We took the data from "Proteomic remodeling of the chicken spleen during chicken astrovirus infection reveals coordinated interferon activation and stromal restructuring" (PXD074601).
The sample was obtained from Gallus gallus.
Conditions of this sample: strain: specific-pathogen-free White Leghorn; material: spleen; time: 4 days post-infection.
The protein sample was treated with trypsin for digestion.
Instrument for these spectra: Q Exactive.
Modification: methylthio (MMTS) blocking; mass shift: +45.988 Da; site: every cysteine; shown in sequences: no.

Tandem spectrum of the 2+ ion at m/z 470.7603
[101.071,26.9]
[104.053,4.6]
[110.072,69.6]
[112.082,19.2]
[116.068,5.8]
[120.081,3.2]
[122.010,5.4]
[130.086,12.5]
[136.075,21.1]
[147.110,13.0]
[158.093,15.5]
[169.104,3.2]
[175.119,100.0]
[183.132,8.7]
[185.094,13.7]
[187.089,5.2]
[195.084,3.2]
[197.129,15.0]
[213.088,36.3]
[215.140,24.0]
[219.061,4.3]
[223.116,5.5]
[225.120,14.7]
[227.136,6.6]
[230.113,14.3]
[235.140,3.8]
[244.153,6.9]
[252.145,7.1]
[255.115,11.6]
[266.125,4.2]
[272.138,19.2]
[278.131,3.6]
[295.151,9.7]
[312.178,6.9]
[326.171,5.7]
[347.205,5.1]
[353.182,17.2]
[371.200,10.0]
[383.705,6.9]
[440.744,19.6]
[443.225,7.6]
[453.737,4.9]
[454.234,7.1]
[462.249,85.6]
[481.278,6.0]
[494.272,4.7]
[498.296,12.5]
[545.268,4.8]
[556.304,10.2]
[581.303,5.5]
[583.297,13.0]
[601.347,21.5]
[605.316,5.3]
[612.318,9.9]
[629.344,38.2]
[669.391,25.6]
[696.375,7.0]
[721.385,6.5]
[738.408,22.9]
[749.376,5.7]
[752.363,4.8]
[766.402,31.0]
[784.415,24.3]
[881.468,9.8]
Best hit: RDILMHR, probability 0.99
Modified residues: none
Mass error: -1.3 ppm
Cleavages seen: 6 of 6
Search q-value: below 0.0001
Precursor neutral mass: 939.506 Da
Order not fixed by the main ion series: none
Fragment ions: 175.119: y1 | 462.249: prec-NH3²⁺ | 110.072: immonium H | 629.344: b5 | 766.402: b6 | 669.391: y5 | 784.415: y6 | 738.408: a6 | 601.347: a5 | 272.138: b2 | 158.093: y1-NH3 | 556.304: y4 | 612.318: b5-NH3 | 295.151: y2-NH3 | 443.225: y3 | 383.705: b6²⁺ | 312.178: y2 | 481.278: b4-NH3 | 749.376: b6-NH3 | 104.053: immonium M